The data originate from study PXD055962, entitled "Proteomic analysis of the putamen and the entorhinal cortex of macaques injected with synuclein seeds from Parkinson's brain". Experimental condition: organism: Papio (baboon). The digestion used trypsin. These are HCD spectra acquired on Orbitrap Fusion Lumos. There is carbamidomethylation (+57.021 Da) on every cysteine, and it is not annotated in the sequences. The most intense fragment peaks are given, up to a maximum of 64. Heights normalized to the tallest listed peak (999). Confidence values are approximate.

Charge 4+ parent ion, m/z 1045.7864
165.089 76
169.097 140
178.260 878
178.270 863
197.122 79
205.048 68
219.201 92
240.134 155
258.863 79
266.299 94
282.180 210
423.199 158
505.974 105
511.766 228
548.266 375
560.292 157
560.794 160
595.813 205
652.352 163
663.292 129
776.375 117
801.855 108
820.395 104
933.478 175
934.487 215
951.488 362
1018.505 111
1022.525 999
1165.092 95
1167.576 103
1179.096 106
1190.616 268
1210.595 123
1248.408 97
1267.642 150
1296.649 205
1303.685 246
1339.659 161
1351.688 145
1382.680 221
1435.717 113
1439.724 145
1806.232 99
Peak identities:
548.27 → y(5)
663.29 → y(6)
776.38 → y(7)
1018.51 → y(9)
1210.60 → y(21)²⁺
1382.68 → y(25)²⁺
423.20 → b(4)
951.49 → b(9)
1022.53 → b(10)
511.77 → b(10)²⁺
560.29 → b(11)²⁺
1190.62 → b(12)
595.81 → b(12)²⁺
652.35 → b(13)²⁺
820.40 → b(8)-H2O
933.48 → b(9)-H2O
169.10 → int. AP
240.13 → int. APA
282.18 → int. IAP
560.79 → b(11)²⁺ iso1
Matches:
- AVDHINSTIAPALISSGLSVVEQEKLDNLM[+15.9949]LELDGTENK - 90%
Mods: oxidation on M30
Precursor mass error: -2.2 ppm
Cleavages seen: 12 of 38
Order not fixed by the main ion series: A1-H4, I5-I9, S15-L18, S19-M30, L31-E32, G35-K39